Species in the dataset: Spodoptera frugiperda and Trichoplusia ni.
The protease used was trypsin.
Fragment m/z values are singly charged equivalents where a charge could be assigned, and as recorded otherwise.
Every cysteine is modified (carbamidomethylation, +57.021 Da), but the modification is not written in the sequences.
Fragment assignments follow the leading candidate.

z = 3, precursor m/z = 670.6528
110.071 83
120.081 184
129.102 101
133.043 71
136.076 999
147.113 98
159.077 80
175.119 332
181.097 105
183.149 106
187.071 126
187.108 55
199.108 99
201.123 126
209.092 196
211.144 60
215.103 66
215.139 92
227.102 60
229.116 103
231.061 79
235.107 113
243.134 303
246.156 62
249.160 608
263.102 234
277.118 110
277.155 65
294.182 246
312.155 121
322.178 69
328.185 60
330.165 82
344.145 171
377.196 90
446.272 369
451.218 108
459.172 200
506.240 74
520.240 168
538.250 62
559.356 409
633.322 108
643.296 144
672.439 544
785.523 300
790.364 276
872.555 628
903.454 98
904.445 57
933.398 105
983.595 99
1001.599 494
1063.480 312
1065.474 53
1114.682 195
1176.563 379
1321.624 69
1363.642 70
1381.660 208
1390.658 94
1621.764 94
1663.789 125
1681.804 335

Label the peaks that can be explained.
175.119  y1 +R
377.196  y3 +AM
506.240  y4 +E
643.296  y5 +H
790.364  y6 +F
903.454  y7 +I
1063.480  y8 +C
1176.563  y9 +L
1390.658  y11 +DV
277.155  b2 +YI
249.160  a2
328.185  internal IDV
344.145  internal IDD
459.172  internal DDID
110.071  Imm-H
120.081  Imm-F
133.043  Imm-C(cam)
136.076  Imm-Y

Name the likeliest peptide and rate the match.
YIDDIDVLCIFHEAMR - 99%

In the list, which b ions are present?
b2.

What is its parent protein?
Uncharacterized protein LOC118262759 (LOC118262759, A0A9R0CV07, Spodoptera frugiperda), residues 753 to 768; number of other genes with the same peptide: 1.

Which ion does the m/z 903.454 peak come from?
mz=903.454; ion=y7; description=the last 7 residues (IFHEAMR), charge 1+

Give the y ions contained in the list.
y1, y3, y4, y5, y6, y7, y8, y9 and y11.